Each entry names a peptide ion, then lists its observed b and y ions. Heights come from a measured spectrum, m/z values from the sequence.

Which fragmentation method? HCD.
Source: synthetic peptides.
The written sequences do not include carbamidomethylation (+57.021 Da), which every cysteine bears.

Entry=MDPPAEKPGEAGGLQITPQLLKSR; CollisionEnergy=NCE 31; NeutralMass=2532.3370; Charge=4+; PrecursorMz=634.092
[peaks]
175.119 <83> (y1)
247.075 <213> (b2)
252.169 <12> (y4++)
262.151 <74> (y2)
308.711 <16> (y5++)
344.127 <16> (b3)
372.740 <25> (y6++)
390.246 <85> (y3)
421.266 <641> (y7++)
441.180 <10> (b4)
471.790 <188> (y8++)
503.330 <147> (y4)
528.332 <44> (y9++)
589.004 <24> (y17+++)
592.362 <68> (y10++)
616.414 <154> (y5)
631.702 <14> (y18+++)
674.716 <12> (y19+++)
698.395 <35> (y20+++)
705.925 <28> (y13++)
730.746 <281> (y21+++)
741.444 <26> (y14++)
744.473 <79> (y6)
763.097 <201> (y22+++)
796.393 <22> (b16++)
841.525 <999> (y7)
846.917 <13> (b17++)
883.002 <152> (y17++)
895.443 <23> (b18++)
942.573 <252> (y8)
947.049 <22> (y18++)
1055.657 <108> (y9)
1095.616 <17> (y21++)
1183.716 <39> (y10)

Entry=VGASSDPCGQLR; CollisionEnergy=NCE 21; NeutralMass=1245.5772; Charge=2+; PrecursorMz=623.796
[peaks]
157.097 <105> (b2)
175.119 <42> (y1)
228.134 <171> (b3)
288.203 <43> (y2)
315.166 <122> (b4)
365.687 <33> (y6++)
402.198 <35> (b5)
473.283 <42> (y4)
510.232 <167> (y9++)
517.225 <516> (b6)
545.751 <283> (y10++)
574.262 <237> (y11++)
633.314 <48> (y5)
730.366 <999> (y6)
845.393 <254> (y7)
932.425 <290> (y8)
1019.457 <283> (y9)
1090.495 <34> (y10)
1147.516 <114> (y11)

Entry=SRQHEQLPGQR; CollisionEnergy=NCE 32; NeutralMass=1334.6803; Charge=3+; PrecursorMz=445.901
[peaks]
175.119 <436> (y1)
229.130 <265> (y4++)
244.140 <153> (b2)
255.133 <113> (b4++)
319.654 <273> (b5++)
360.199 <146> (y3)
383.683 <752> (b6++)
440.225 <365> (b7++)
457.252 <999> (y4)
509.258 <282> (b4)
570.336 <178> (y5)
638.300 <186> (b5)
766.359 <147> (b6)

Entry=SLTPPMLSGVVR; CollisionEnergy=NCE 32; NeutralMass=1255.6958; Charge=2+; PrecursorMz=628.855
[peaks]
175.119 <61> (y1)
201.123 <161> (b2)
274.187 <8> (y2)
302.171 <50> (b3)
381.221 <6> (y7++)
429.747 <177> (y8++)
478.273 <999> (y9++)
517.309 <57> (y5)
528.797 <21> (y10++)
630.393 <62> (y6)
761.434 <59> (y7)
858.487 <252> (y8)
884.455 <4> (b9)
955.539 <237> (y9)
1056.587 <35> (y10)

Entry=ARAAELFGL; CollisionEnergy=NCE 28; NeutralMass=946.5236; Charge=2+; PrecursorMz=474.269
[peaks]
132.102 <335> (y1)
189.123 <821> (y2)
228.146 <13> (b2)
250.135 <9> (b5++)
299.183 <5> (b3)
306.677 <31> (b6++)
336.192 <141> (y3)
370.220 <22> (b4)
380.211 <28> (b7++)
408.722 <16> (b8++)
449.276 <7> (y4)
499.262 <285> (b5)
612.346 <895> (b6)
720.393 <4> (y7)
759.415 <999> (b7)
816.436 <519> (b8)

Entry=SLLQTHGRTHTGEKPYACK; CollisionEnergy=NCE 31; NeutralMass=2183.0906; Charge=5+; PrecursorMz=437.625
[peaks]
147.113 <526> (y1)
201.123 <330> (b2)
307.143 <275> (y2)
319.652 <463> (y5++)
378.181 <248> (y3)
502.249 <190> (y13+++)
541.244 <227> (y4)
547.935 <375> (y14+++)
581.618 <999> (y15+++)
624.304 <217> (y16+++)
638.297 <499> (y5)
752.870 <102> (y13++)
821.399 <82> (y14++)

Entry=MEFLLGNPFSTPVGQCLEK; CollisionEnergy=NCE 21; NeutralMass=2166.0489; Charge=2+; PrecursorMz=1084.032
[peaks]
147.113 <55> (y1)
261.090 <40> (b2)
276.155 <47> (y2)
389.239 <35> (y3)
408.159 <157> (b3)
521.243 <236> (b4)
549.270 <136> (y4)
634.327 <285> (b5)
677.329 <23> (y5)
681.840 <28> (y12++)
691.348 <148> (b6)
734.350 <251> (y6)
738.861 <23> (y13++)
767.372 <17> (y14++)
805.391 <391> (b7)
823.914 <55> (y15++)
833.419 <18> (y7)
880.456 <103> (y16++)
902.444 <33> (b8)
930.471 <769> (y8)
953.990 <144> (y17++)
1031.519 <272> (y9)
1049.512 <78> (b9)
1118.551 <230> (y10)
1136.544 <76> (b10)
1237.592 <144> (b11)
1265.620 <63> (y11)
1362.672 <999> (y12)
1433.713 <50> (b13)
1476.715 <151> (y13)
1490.735 <17> (b14)
1533.737 <445> (y14)
1618.793 <17> (b15)
1646.821 <81> (y15)
1891.908 <14> (b17)

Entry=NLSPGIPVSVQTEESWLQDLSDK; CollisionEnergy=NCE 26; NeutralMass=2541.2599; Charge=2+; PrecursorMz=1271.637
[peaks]
147.113 <14> (y1)
228.134 <219> (b2)
315.166 <141> (b3)
349.172 <64> (y3)
462.256 <28> (y4)
469.241 <87> (b5)
577.283 <67> (y5)
582.325 <401> (b6)
705.341 <53> (y6)
778.446 <62> (b8)
818.425 <51> (y7)
980.979 <360> (y17++)
1004.505 <64> (y8)
1091.537 <31> (y9)
1114.558 <999> (y20++)
1158.074 <238> (y21++)
1220.579 <38> (y10)
1349.622 <53> (y11)
1450.670 <32> (y12)
1578.728 <108> (y13)
1677.797 <21> (y14)
1764.829 <107> (y15)
1960.950 <494> (y17)

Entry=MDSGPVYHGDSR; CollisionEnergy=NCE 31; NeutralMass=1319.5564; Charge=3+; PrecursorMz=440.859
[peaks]
175.119 <207> (y1)
247.075 <180> (b2)
262.151 <999> (y2)
286.133 <115> (y5++)
334.107 <25> (b3)
367.664 <154> (y6++)
417.199 <42> (y7++)
434.199 <305> (y4)
465.725 <361> (y8++)
494.236 <241> (y9++)
537.752 <270> (y10++)
571.258 <658> (y5)
587.249 <18> (b6)
595.265 <227> (y11++)
734.322 <715> (y6)
833.390 <168> (y7)
930.443 <113> (y8)
987.464 <31> (y9)

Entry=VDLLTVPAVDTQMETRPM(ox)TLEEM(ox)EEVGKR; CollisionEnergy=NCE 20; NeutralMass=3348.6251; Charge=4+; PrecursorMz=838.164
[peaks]
175.119 <20> (y1)
215.103 <25> (b2)
328.187 <105> (b3)
441.271 <41> (b4)
542.318 <53> (b5)
641.387 <53> (b6)
814.703 <21> (y20+++)
903.756 <999> (y23+++)
919.443 <24> (y15++)
936.779 <130> (y24+++)
970.461 <155> (y25+++)
983.964 <17> (y16++)
993.467 <16> (y8)
1008.156 <42> (y26+++)
1049.484 <25> (y17++)
1164.037 <16> (y19++)
1355.130 <27> (y23++)

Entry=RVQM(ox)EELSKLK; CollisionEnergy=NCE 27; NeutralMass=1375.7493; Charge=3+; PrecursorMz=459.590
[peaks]
147.113 <160> (y1)
192.621 <76> (b3++)
238.166 <36> (y4++)
256.177 <192> (b2)
260.197 <136> (y2)
266.139 <305> (b4++)
294.708 <123> (y5++)
330.660 <244> (b5++)
359.229 <50> (y6++)
384.235 <809> (b3)
388.292 <87> (y3)
395.182 <109> (b6++)
423.750 <16> (y7++)
451.724 <17> (b7++)
475.324 <764> (y4)
495.240 <24> (b8++)
497.268 <75> (y8++)
531.271 <441> (b4)
559.287 <12> (b9++)
561.297 <20> (y9++)
588.408 <999> (y5)
615.829 <110> (b10++)
660.313 <629> (b5)
717.451 <449> (y6)
789.356 <443> (b6)
846.493 <190> (y7)
902.440 <67> (b7)
989.472 <59> (b8)
993.529 <31> (y8)

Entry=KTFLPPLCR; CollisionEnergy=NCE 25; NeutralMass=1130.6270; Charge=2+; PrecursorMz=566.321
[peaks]
175.119 <20> (y1)
230.150 <90> (b2)
321.673 <52> (y5++)
377.218 <32> (b3)
378.215 <12> (y6++)
490.302 <294> (b4)
545.286 <54> (y4)
587.355 <15> (b5)
642.339 <999> (y5)
755.423 <127> (y6)
902.492 <307> (y7)
957.523 <11> (b8)
1003.539 <300> (y8)

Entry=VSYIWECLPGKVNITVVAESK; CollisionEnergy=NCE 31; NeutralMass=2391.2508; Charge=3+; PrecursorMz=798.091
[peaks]
147.113 <249> (y1)
187.108 <289> (b2)
234.145 <415> (y2)
350.171 <471> (b3)
363.187 <125> (y3)
434.225 <256> (y4)
463.255 <98> (b4)
533.293 <347> (y5)
667.334 <172> (b11++)
671.390 <799> (y13++)
727.932 <196> (y14++)
733.409 <367> (y7)
778.377 <81> (b6)
807.948 <392> (y15++)
872.469 <469> (y16++)
960.536 <249> (y9)
965.509 <999> (y17++)
1022.051 <237> (y18++)
1059.604 <275> (y10)
1147.099 <199> (y20++)
1341.774 <592> (y13)